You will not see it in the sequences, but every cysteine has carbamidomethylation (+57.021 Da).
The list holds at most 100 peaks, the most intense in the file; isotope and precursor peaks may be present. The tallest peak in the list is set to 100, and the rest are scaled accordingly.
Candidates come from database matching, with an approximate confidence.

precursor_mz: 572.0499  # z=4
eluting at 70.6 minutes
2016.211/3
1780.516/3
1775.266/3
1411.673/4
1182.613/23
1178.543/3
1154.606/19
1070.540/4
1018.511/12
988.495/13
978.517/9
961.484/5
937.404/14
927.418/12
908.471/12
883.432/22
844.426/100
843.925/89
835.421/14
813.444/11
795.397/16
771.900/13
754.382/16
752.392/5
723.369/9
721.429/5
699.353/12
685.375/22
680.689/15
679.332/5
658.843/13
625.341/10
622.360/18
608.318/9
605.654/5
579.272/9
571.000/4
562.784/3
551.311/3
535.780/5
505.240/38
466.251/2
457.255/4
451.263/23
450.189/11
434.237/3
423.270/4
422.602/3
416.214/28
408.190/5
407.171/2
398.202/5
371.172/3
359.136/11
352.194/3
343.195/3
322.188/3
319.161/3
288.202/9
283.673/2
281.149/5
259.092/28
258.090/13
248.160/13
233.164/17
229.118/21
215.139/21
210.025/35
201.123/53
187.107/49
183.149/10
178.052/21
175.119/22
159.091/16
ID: VEEIKPSWTARPICLPCTK (0.99)
Molecular formula: C101H165N27O29S2
Calculated monoisotopic mass: 2284.1708 Da
Error: -0.1 ppm
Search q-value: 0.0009
Organism: Salmo salar
Observed mass: 2284.170 Da
Stretches of unproven order: V1-E2, E3-I4, S7-W8, A10-R11, P12-L15, T18-K19
Assigned peaks:
- y2+, 248.160
- y3+, 408.190
- y4+, 505.240
- y8+, 988.495
- y10++, 608.318
- y11++, 658.843
- y13++, 795.397
- y14++, 843.925
- y15+++, 605.654
- b2+, 229.118
- b9+, 1070.540
- b9++, 535.780
- y14-NH3++, 835.421
- b10-NH3++, 562.784
- a2+, 201.123
- int PCT, 359.136
- int PSW, 371.172
- int PSWTAR, 699.353
- imm(W), 159.091
- y14++ 13C, 844.426

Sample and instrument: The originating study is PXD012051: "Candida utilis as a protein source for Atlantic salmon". organism=Salmo salar. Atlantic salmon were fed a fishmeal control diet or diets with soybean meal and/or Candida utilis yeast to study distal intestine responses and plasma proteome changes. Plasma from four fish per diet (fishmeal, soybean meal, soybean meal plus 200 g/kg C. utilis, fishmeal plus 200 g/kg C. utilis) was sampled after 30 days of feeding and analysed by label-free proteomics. Experimental condition: material: blood plasma. Cleavage enzyme: trypsin. Acquired on Q Exactive.